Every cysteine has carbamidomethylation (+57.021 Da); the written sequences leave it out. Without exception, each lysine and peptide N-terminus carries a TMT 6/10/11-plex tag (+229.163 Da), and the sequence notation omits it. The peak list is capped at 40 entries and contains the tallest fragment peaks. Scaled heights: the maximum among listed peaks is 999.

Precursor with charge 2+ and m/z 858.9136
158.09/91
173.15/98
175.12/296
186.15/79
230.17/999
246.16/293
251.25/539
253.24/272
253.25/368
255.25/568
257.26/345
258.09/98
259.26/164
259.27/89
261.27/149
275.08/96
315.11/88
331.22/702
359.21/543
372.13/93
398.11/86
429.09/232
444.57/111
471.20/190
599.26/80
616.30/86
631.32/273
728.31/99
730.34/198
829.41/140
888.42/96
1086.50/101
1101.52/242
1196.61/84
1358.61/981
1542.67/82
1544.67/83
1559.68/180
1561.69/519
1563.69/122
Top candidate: EPCGGVQEAANEAR [0.99]
Elemental formula: C66[13C]4H114N21[15N]O26S | Calculated monoisotopic mass: 1715.8100 Da | Precursor error: +1.5 ppm | Explained intensity: 57% | Cleavages seen: 7 of 13 | Protein's organism: Cyprinodon variegatus | Observed mass: 1715.813 Da | Order taken from the database: P2-C3, Q7-E8, A9-E12
Ions assigned:
158.09 → y(1)-17
175.12 → y(1)
230.17 → tag ion
246.16 → y(2)
258.09 → int PC
275.08 → int CGG
315.11 → int PCG
331.22 → a(1)
359.21 → b(1)
372.13 → int PCGG
471.20 → int PCGGV
599.26 → int PCGGVQ
616.30 → b(3)
631.32 → y(6)
730.34 → b(5)
829.41 → b(6)
888.42 → y(8)
1086.50 → b(8)
1101.52 → y(11)
1358.61 → y(13)

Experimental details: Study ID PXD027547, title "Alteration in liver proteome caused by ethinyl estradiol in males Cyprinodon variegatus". Source organism: Cyprinodon variegatus. The sample: run type: fraction series; material: liver; sex: male; TMT mix: 5 ethinyl estradiol 100 ng/L pools and 5 solvent control (DMSO) pools; time: 7 days exposure. Proteins were digested with trypsin. Instrument | LTQ Orbitrap Elite.